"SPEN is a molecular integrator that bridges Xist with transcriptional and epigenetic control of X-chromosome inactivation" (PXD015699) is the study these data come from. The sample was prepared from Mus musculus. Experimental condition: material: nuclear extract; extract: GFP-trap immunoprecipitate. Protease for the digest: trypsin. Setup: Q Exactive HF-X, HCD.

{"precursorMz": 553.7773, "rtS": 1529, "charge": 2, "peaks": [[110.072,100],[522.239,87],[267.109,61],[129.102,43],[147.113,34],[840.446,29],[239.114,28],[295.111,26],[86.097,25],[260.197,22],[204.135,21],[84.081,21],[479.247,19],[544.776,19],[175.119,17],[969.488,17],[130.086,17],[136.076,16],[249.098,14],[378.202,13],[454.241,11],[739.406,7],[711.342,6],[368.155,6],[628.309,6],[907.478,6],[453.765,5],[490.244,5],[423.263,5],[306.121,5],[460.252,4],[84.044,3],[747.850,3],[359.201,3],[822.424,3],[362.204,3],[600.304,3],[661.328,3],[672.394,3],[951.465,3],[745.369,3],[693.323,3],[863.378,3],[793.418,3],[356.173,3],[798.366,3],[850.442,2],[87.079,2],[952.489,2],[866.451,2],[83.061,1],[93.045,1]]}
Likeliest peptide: HETFITSSGK
Est. probability: 99%
Other possibilities: none found
Mods: none | Molecular formula: C48H75N13O17 | Theoretical neutral mass: 1105.5404 Da | Share of listed intensity explained: 66% | Backbone bonds with an ion: 7 of 9 | Protein: Protein virilizer homolog (Virma, A2AIV2) | Position in protein: 1595-1604 | Species: Mus musculus
Peaks accounted for: 110.072 immonium H, 267.109 b2, 129.102 y1-18, 147.113 y1, 840.446 y8, 239.114 a2, 86.097 immonium L/I, 204.135 y2, 84.081 immonium K-17, 479.247 y5, 544.776 precursor-18(2+), 969.488 y9, 130.086 y1-17, 249.098 b2-18, 378.202 y4, 739.406 y7, 711.342 b6-18, 368.155 b3, 628.309 b5, 84.044 immonium E-18, 356.173 b6-18(2+)